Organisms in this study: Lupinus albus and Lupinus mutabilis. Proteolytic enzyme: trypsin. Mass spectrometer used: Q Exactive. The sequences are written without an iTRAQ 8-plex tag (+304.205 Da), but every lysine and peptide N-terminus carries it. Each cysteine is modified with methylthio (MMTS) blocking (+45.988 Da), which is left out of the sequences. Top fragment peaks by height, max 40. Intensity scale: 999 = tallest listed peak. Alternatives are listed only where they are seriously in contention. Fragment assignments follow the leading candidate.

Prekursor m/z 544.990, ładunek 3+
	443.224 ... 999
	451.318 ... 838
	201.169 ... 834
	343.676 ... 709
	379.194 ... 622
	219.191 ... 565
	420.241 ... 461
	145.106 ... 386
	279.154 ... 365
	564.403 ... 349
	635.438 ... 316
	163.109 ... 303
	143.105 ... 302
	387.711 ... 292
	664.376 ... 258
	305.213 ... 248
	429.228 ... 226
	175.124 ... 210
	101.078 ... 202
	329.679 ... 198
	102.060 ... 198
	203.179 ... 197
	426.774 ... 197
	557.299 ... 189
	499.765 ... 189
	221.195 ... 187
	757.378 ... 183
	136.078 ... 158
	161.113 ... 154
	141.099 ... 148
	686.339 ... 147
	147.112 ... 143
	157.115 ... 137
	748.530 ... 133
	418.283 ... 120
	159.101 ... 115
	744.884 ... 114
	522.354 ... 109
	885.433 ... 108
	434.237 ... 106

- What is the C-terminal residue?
  Lysine, i.e. K.

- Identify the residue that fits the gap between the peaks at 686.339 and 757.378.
  The two peaks differ by 71.039; this matches alanine (A), residue mass 71.037.

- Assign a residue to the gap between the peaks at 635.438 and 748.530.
  The distance between the peaks is 113.092, which fits the residue mass of leucine or isoleucine (L/I), 113.084.

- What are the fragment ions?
  m/z 279.154: b2^2
m/z 305.213: cleaved tag
m/z 343.676: b3^2
m/z 379.194: b4^2
m/z 420.241: b1
m/z 443.224: b5^2
m/z 451.318: y1
m/z 499.765: b6^2
m/z 557.299: b2
m/z 564.403: y2
m/z 635.438: y3
m/z 686.339: b3
m/z 748.530: y4
m/z 757.378: b4
m/z 885.433: b5

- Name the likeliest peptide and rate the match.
  DHEAQLALK, probability 0.99